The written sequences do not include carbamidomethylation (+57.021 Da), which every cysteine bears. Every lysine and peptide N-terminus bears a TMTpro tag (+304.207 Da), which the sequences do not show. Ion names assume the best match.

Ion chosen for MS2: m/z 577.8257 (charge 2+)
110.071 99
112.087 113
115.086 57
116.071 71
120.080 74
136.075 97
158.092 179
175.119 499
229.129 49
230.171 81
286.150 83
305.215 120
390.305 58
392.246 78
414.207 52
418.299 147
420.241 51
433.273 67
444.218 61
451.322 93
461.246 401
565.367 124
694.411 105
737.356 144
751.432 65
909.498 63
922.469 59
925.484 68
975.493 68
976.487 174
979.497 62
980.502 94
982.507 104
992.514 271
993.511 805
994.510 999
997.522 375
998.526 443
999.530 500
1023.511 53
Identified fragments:
mz,ion
175.119,y1 +R
461.246,y5
737.356,y7 +FE
418.299,b1 +L
565.367,b2 +F
694.411,b3 +E
751.432,b4 +G
909.498,b6 +TG
158.092,y1-NH3
229.129,y2-NH3
286.150,y3-NH3
444.218,y5-NH3
390.305,a1
112.087,R-NH3 immonium
120.080,F immonium
305.215,tag ion
Proposed peptide: LFEGTGAR (almost certain, 99%)
Elemental formula: C45[13C]7H84N12[15N]2O15
Error: -4.1 ppm
Explained intensity: 32%
Cleavages seen: 6 of 7
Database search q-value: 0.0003
Protein: TELO2-interacting protein 2 (TTI2, Q6NXR4)
Protein's organism: Homo sapiens
Observed mass: 1153.637 Da
Order not fixed by the main ion series: T5-G6

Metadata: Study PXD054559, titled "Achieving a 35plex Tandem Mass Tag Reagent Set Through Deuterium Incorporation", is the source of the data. In terms of species, the sample is from Homo sapiens. Recorded for this sample: material: cells. The proteins were cleaved with trypsin. Fragmented using HCD.